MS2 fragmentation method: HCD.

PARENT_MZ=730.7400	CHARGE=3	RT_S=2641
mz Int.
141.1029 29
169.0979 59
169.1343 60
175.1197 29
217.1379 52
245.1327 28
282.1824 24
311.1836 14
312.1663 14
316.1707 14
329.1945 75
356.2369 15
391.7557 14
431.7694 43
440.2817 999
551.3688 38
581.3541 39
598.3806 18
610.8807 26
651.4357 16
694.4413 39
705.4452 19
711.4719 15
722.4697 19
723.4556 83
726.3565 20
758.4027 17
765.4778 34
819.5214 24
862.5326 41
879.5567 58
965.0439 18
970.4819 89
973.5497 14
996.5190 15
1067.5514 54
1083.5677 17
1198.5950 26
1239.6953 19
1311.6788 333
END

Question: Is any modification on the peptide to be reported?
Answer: No modifications to list.

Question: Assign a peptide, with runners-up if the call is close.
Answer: IMAATNRPDIIDPAILRPGR (confidence 0.90)

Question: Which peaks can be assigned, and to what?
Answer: 440.2817 is y8^2+, 1311.6788 is b12, 970.4819 is b9, 329.1945 is y3, 169.0979 is int(PA), 879.5567 is y8, 217.1379 is a2, 431.7694 is y8-NH3^2+, 862.5326 is y8-NH3, 581.3541 is y5-NH3, 694.4413 is y6-NH3, 551.3688 is int(PAILR), 765.4778 is y7-NH3, 141.1029 is int(PA-CO), 175.1197 is y1, 245.1327 is b2, 610.8807 is y11^2+, 282.1824 is int(PAI), 965.0439 is y18-NH3^2+, 598.3806 is y5, 1083.5677 is b10, 758.4027 is b7, 711.4719 is y6, 356.2369 is y6^2+, 973.5497 is y18^2+, 316.1707 is b3, 311.1836 is y3-H2O, 391.7557 is y7^2+, 312.1663 is y3-NH3